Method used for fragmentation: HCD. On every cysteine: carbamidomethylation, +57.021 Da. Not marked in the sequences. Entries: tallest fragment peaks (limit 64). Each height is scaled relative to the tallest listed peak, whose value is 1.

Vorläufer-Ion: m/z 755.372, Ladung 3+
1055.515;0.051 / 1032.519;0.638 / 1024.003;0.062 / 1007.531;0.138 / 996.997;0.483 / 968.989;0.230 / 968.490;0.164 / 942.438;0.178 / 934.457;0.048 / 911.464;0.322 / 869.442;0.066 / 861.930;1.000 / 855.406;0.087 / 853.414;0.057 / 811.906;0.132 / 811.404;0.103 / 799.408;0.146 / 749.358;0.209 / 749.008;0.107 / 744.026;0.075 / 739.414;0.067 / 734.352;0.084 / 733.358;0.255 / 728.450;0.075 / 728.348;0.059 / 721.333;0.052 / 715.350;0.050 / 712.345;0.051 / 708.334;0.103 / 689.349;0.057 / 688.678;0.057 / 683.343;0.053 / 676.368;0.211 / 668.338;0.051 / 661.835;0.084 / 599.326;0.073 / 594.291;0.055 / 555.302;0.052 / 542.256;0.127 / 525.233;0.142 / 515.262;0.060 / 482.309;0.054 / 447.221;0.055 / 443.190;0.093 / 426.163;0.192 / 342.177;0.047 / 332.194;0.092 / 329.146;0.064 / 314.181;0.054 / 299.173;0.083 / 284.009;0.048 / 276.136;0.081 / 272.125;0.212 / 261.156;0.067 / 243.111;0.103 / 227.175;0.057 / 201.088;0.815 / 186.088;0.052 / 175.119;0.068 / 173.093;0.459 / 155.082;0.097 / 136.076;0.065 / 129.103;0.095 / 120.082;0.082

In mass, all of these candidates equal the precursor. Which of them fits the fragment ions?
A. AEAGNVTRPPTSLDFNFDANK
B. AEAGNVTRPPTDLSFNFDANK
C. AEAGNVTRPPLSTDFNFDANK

Option B, AEAGNVTRPPTDLSFNFDANK. The b and y ion matches total 19 for A, 22 for B and 19 for C.

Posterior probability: 99%
Labelled peaks: 861.930 (y15++); 201.088 (b2+); 1032.519 (y19++); 996.997 (y18++); 173.093 (a2+); 911.464 (y16++); 733.358 (y13++); 968.989 (y17++ M+1); 272.125 (b3+); 426.163 (b5-NH3+); 942.438 (y8+); 968.490 (y17++); 799.408 (b8+); 525.233 (b6-NH3+); 811.906 (y14++ M+1); 542.256 (b6+); 243.111 (int(AGN)); 811.404 (y14++); 708.334 (y6+); 129.103 (y1-H2O+); 443.190 (b5+); 332.194 (y3+); 855.406 (y7+); 661.835 (b13++); 120.082 (Imm-F); 261.156 (y2+); 329.146 (b4+); 1024.003 (y19-NH3++); 853.414 (y15-NH3++); 688.678 (y19+++); 447.221 (y4+); 594.291 (y5+); 314.181 (y3-H2O+); 186.088 (int(AN)); 1055.515 (y9+); 342.177 (int(AGNV))